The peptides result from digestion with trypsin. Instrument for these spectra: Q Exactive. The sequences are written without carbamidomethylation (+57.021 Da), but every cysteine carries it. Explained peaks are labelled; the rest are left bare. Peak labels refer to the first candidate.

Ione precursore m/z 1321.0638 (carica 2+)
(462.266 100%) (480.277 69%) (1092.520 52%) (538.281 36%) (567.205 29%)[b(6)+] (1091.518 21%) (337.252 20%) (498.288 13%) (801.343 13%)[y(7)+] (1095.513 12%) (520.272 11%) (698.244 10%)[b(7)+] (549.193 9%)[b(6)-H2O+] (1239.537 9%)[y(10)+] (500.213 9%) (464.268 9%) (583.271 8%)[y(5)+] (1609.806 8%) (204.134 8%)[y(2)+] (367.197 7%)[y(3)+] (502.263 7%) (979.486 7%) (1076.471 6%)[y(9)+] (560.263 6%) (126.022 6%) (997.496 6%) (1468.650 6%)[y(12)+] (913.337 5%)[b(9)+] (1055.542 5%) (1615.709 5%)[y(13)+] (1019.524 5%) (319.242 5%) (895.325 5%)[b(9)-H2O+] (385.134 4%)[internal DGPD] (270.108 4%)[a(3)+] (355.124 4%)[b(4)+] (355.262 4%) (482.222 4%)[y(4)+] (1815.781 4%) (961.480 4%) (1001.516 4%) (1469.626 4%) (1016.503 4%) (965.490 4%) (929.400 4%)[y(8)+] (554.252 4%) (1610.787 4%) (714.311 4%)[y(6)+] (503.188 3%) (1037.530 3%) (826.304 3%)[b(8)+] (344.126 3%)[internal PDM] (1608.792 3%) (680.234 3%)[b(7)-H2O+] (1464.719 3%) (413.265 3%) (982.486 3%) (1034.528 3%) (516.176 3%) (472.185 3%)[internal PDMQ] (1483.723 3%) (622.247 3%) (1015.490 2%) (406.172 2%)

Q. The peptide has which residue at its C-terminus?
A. Lysine (K).

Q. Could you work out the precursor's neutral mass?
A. 2640.113 Da, from (m/z − 1.00728) × 2.

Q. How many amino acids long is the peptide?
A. The peptide is 23 residues long.

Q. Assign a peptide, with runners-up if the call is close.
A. [-17.0265]-QADGPDMQSLFTQYFQSMTDYGK (99%)

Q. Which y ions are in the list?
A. y2, y3, y4, y5, y6, y7, y8, y9, y10, y12 and y13.

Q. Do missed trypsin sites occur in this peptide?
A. Zero.

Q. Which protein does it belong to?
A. Apolipoprotein A-II (Apoa2, P09813), residues 24 to 46.